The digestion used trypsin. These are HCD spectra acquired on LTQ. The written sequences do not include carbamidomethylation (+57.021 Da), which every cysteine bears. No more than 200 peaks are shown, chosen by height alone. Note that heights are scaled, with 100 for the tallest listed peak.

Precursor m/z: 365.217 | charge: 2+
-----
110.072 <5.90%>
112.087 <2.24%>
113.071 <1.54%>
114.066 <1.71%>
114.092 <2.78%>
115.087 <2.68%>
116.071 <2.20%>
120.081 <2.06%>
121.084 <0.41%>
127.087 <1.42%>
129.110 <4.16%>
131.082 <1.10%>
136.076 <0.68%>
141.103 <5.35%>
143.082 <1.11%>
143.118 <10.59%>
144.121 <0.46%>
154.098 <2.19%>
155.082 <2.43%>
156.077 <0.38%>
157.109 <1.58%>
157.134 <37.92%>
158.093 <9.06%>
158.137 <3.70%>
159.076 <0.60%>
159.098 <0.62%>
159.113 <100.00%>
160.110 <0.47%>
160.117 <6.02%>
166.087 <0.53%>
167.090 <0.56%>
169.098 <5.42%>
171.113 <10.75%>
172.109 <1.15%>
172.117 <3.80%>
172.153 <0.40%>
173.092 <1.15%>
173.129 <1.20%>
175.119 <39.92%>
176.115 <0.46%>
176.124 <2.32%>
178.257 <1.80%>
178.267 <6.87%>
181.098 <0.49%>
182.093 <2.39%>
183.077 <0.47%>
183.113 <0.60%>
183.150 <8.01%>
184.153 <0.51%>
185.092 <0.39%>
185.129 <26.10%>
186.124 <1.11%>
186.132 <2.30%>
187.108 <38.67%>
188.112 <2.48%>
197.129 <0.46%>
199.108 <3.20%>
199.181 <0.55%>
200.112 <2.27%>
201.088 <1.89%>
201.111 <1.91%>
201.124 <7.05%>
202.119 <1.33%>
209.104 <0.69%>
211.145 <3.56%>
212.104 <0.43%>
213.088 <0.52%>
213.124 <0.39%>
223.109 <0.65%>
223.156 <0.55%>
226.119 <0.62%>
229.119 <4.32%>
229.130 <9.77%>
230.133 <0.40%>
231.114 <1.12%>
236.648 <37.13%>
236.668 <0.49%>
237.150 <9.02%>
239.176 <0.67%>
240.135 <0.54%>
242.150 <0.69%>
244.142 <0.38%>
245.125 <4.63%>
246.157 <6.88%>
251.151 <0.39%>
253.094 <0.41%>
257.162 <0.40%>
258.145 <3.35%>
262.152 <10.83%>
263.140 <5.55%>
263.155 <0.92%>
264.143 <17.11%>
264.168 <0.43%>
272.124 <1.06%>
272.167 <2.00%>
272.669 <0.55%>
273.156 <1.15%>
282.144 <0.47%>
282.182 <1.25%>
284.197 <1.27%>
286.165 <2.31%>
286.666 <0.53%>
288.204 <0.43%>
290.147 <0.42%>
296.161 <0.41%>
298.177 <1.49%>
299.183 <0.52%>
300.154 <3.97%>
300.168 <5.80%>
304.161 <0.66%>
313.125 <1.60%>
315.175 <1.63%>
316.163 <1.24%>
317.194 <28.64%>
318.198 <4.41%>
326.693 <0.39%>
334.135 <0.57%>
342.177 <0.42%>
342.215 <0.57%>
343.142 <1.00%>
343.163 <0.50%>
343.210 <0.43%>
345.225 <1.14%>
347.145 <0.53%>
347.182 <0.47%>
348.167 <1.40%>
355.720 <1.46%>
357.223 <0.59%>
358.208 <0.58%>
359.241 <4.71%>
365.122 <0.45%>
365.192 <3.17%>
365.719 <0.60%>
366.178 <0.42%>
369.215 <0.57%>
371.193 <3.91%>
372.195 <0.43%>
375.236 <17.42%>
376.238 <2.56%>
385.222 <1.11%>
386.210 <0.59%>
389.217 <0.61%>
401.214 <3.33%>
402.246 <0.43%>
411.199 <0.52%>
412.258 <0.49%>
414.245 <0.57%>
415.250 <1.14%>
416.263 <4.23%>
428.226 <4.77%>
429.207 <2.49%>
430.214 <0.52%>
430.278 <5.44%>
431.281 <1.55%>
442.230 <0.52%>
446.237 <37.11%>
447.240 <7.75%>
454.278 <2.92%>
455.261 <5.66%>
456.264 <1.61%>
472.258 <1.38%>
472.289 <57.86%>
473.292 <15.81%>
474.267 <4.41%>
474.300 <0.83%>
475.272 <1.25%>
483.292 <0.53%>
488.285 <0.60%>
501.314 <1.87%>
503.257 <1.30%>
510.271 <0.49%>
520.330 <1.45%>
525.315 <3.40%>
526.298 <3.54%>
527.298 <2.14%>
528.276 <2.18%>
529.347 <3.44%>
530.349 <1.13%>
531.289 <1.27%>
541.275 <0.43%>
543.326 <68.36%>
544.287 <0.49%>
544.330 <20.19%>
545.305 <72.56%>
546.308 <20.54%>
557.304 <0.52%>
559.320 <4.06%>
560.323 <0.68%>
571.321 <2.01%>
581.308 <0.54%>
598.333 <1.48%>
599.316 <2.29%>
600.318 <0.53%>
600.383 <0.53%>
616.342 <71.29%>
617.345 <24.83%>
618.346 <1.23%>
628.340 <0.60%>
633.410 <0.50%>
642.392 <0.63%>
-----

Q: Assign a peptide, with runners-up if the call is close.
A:
1. IAVEAAR, 0.90

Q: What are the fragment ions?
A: 545.305 [y5], 616.342 [y6], 175.119 [y1], 157.134 [a2], 446.237 [y4], 317.194 [y3], 185.129 [b2], 617.345 [y6 13C], 546.308 [y5 13C], 229.130 [y2-NH3], 158.093 [y1-NH3], 447.240 [y4 13C], 246.157 [y2], 300.168 [y3-NH3], 428.226 [y4-H2O], 318.198 [y3 13C], 300.154 [int(AVE)], 371.193 [int(AVEA)], 158.137 [a2 13C], 429.207 [y4-NH3], 176.124 [y1 13C], 186.132 [b2 13C], 599.316 [y6-NH3], 112.087 [imm R-NH3], 528.276 [y5-NH3], 157.109 [y1-H2O], 598.333 [y6-H2O], 284.197 [b3], 618.346 [y6 13C2], 273.156 [y5++], 272.124 [int(EAA)], 159.098 [y1-NH3 13C], 600.318 [y6-NH3 13C], 299.183 [y3-H2O], 430.214 [y4-NH3 13C], 282.144 [int(AVE-H2O)], 372.195 [int(AVEA) 13C], 230.133 [y2-NH3 13C]

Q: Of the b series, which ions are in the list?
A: b2 and b3.

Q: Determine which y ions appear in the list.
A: y1, y2, y3, y4, y5 and y6.

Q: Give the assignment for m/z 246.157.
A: For m/z 246.157, the assignment is y2: the last 2 residues (AR), charge 1+.

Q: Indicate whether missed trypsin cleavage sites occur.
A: There are none.